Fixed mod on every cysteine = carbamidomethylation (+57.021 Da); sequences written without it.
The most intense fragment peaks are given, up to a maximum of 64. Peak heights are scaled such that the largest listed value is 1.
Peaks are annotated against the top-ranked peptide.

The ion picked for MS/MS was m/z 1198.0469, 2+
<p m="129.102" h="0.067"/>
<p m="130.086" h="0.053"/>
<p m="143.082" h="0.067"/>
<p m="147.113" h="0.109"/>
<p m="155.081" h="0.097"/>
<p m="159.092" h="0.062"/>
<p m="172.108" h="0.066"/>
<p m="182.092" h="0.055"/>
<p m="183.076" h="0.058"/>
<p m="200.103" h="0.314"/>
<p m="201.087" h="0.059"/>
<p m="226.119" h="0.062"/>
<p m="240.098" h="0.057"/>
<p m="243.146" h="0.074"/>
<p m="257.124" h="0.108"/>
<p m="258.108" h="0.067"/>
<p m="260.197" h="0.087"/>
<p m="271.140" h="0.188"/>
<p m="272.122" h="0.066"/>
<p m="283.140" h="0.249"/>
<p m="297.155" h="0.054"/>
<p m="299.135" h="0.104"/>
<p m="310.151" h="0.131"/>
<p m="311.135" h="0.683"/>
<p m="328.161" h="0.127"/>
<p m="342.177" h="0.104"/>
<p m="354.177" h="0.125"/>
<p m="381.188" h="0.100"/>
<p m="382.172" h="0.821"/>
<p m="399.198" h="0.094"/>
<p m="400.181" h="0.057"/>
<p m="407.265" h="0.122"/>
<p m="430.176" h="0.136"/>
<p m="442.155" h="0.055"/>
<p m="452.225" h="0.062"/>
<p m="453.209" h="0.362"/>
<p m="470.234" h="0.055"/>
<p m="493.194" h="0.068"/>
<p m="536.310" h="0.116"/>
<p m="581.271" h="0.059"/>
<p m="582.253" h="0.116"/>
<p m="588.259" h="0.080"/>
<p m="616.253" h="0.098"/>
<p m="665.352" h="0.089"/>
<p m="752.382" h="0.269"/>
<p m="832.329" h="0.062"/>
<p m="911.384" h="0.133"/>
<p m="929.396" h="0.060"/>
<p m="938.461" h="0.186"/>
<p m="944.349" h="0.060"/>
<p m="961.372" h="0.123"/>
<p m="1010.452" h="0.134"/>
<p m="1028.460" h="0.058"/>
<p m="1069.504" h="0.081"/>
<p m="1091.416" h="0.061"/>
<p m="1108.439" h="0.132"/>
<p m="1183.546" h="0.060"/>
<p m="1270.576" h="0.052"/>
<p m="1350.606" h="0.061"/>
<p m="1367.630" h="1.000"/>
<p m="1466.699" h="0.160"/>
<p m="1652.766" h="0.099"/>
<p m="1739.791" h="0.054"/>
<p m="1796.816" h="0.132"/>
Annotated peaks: 147.113 [y1+ +K]; 260.197 [y2+ +I]; 407.265 [y3+ +F]; 536.310 [y4+ +E]; 665.352 [y5+ +E]; 752.382 [y6+ +S]; 938.461 [y7+ +W]; 1069.504 [y8+ +M]; 1183.546 [y9+ +N]; 1270.576 [y10+ +S]; 1367.630 [y11+ +P]; 1466.699 [y12+ +V]; 1652.766 [y14+ +GE]; 1739.791 [y15+ +S]; 1796.816 [y16+ +G]; 200.103 [b2+ +QA]; 257.124 [b3+ +G]; 328.161 [b4+ +A]; 399.198 [b5+ +A]; 470.234 [b6+ +A]; 929.396 [b11+]; 1028.460 [b12+ +V]; 129.102 [y1-H2O+]; 130.086 [y1-NH3+]; 1350.606 [y11-NH3+]; 182.092 [b2-H2O+]; 183.076 [b2-NH3+]; 240.098 [b3-NH3+]; 310.151 [b4-H2O+]; 311.135 [b4-NH3+]; 381.188 [b5-H2O+]; 382.172 [b5-NH3+]; 452.225 [b6-H2O+]; 453.209 [b6-NH3+]; 581.271 [b7-H2O+]; 582.253 [b7-NH3+]; 911.384 [b11-H2O+]; 1010.452 [b12-H2O+]; 172.108 [a2+]; 143.082 [internal AA]; 201.087 [internal AE]; 258.108 [internal AEG]; 271.140 [internal AGAA]; 272.122 [internal AAE]; 299.135 [internal PSN]; 430.176 [internal PSNM]; 493.194 [internal SEEF]; 616.253 [internal PSNMW]; 159.092 [imm. W]
Possible peptides:
  QAGAAAEGSGEVPSNMWSEEFIK | 99%
Modified residues: none
Molecular formula: C103H155N27O37S
Precursor mass error: -0.2 ppm
Explained intensity: 84%
Bonds covered: 20 of 22
Order not shown by the fragments: Q1-A2, G10-E11

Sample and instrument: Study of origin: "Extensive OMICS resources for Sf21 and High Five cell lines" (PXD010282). The study covers Spodoptera frugiperda and Trichoplusia ni. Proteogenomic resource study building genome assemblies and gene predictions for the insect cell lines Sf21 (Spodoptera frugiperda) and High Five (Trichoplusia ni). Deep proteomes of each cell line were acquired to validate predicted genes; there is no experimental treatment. Conditions of this sample: strain: Sf21; material: cells; extract: tryptic peptides, high pH reversed-phase prefractionated; method: MaxQuant Andromeda peak list, HCD FTMS. Proteolysis: trypsin. Peaks come from MaxQuant's processed lists, in which most multiply charged fragments are given as 1+.